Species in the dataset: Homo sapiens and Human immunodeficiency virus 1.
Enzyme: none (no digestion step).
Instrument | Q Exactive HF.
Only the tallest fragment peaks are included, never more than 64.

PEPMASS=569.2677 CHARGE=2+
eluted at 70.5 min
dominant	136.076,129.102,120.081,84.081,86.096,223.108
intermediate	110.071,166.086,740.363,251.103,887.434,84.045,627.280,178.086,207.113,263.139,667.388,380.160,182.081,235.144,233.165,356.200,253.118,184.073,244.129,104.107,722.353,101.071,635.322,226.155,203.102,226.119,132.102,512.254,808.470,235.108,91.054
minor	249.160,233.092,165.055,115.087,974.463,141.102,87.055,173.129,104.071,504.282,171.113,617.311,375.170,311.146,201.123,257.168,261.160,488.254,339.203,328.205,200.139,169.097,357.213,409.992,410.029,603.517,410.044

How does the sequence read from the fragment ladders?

Taking the precursor at m/z 569.2677 with its charge of 2+, we get a neutral mass of 1136.521 Da.

y-ion ladder, read starting at the C-terminus, from H2O plus a proton (19.018):
y1 166.086: +147.068 = F
y2 253.118: +87.032 = S
y4 512.254: +259.136 = a gap that could be K + M
y5 627.280: +115.026 = D
y6 740.363: +113.083 = L/I
y7 887.434: +147.071 = F
y8 974.463: +87.029 = S
Step from the last y ion to MH+: 163.07 = Y

The steps fix YSFLD<259.136>SF, where a mass stands for residues that they leave open. I and L are not distinguished.

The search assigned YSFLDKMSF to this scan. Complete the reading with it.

KM weighs 259.135, for the gap of 259.136.
Calculated mass 1136.521 Da; observed 1136.521 Da.

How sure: 99%
Marked peaks: 84.081 -> Imm-K-NH3; 86.096 -> Imm-L/I; 120.081 -> Imm-F; 136.076 -> Imm-Y; 166.086 -> y1; 223.108 -> a2; 233.092 -> b2-H2O; 233.165 -> internal FL-CO; 235.108 -> y2-H2O; 244.129 -> internal DK; 251.103 -> b2; 253.118 -> y2; 261.160 -> internal FL; 357.213 -> internal LDK; 375.170 -> internal DKM; 380.160 -> b3-H2O; 488.254 -> internal LDKM; 504.282 -> internal FLDK; 512.254 -> y4; 627.280 -> y5; 722.353 -> y6-H2O; 740.363 -> y6; 887.434 -> y7; 974.463 -> y8